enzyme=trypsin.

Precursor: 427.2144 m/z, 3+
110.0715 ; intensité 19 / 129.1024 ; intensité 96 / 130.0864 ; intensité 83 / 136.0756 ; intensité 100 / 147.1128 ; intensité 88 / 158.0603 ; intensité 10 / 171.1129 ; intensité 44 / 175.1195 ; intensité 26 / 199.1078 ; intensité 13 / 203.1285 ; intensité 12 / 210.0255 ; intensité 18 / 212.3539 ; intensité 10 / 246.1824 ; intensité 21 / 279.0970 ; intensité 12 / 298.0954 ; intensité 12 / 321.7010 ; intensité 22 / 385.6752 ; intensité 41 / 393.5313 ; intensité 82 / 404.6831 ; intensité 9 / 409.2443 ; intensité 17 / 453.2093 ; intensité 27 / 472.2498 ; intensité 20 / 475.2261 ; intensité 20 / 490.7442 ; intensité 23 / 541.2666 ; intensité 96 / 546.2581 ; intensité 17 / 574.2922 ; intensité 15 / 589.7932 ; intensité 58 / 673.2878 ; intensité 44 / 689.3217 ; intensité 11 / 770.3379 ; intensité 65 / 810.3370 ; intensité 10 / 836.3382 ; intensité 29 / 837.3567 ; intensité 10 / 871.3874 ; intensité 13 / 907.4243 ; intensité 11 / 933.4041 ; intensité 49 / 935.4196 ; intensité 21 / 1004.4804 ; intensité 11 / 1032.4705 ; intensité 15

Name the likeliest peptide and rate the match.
{"TPTNRGEDYVK": 0.99}

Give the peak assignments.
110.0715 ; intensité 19 ? / 129.1024 ; intensité 96 y1-H2O / 130.0864 ; intensité 83 y1-NH3 / 136.0756 ; intensité 100 immonium Y / 147.1128 ; intensité 88 y1 / 158.0603 ; intensité 10 ? / 171.1129 ; intensité 44 a2 / 175.1195 ; intensité 26 ? / 199.1078 ; intensité 13 b2 / 203.1285 ; intensité 12 ? / 210.0255 ; intensité 18 ? / 212.3539 ; intensité 10 ? / 246.1824 ; intensité 21 y2 / 279.0970 ; intensité 12 internal DY / 298.0954 ; intensité 12 ? / 321.7010 ; intensité 22 ? / 385.6752 ; intensité 41 ? / 393.5313 ; intensité 82 y10^3+ / 404.6831 ; intensité 9 ? / 409.2443 ; intensité 17 y3 / 453.2093 ; intensité 27 ? / 472.2498 ; intensité 20 ? / 475.2261 ; intensité 20 ? / 490.7442 ; intensité 23 y8^2+ / 541.2666 ; intensité 96 y9^2+ / 546.2581 ; intensité 17 ? / 574.2922 ; intensité 15 ? / 589.7932 ; intensité 58 y10^2+ / 673.2878 ; intensité 44 ? / 689.3217 ; intensité 11 ? / 770.3379 ; intensité 65 ? / 810.3370 ; intensité 10 ? / 836.3382 ; intensité 29 ? / 837.3567 ; intensité 10 ? / 871.3874 ; intensité 13 b8 / 907.4243 ; intensité 11 ? / 933.4041 ; intensité 49 ? / 935.4196 ; intensité 21 ? / 1004.4804 ; intensité 11 ? / 1032.4705 ; intensité 15 ?